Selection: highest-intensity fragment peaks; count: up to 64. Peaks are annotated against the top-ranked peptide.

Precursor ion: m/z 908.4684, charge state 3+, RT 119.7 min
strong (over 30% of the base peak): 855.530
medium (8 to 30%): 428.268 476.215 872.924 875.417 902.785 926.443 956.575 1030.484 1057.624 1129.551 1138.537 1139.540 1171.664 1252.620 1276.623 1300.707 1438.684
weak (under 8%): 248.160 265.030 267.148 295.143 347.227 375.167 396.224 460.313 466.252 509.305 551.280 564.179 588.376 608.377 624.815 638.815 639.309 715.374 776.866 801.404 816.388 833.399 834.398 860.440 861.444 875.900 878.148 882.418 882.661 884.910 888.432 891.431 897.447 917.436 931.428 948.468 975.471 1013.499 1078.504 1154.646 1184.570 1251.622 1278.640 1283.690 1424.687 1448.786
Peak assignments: 248.160 (y2); 347.227 (y3); 460.313 (y4); 588.376 (y5); 855.530 (y8); 428.268 (y8^2+); 956.575 (y9); 1057.624 (y10); 1171.664 (y11); 1300.707 (y12); 476.215 (b4); 816.388 (b7); 1030.484 (b9); 1129.551 (b10); 1276.623 (b11); 638.815 (b11^2+); 776.866 (b13^2+); 1154.646 (y11-NH3); 1283.690 (y12-NH3); 875.417 (b15-H2O^2+); 875.900 (b15-NH3^2+); 902.785 (precursor-NH3^3+); 267.148 (int FF-CO); 295.143 (int FF); 375.167 (int PYN); 396.224 (int PGLQ); 509.305 (int PGLQI); 608.377 (int PGLQIV)
Match: TPYNPDKDVVFFENTTPGLQIVTK
Estimated probability: 0.99
Chemical formula: C125H191N29O39
Precursor mass error: -0.7 ppm
Share of listed intensity explained: 61%
Bonds covered: 14 of 23
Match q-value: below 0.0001
Neutral mass: 2722.383 Da
Residues the ladder does not order: T1-N4, P5-K7, D8-V9, P17-L19, T23-K24

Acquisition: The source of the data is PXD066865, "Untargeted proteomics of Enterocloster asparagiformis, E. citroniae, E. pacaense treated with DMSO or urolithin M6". Recorded for this sample: material: cell lysate; treatment: vehicle (DMSO); time: 4 h. Proteins were subjected to digestion with trypsin. Measured on Orbitrap Fusion.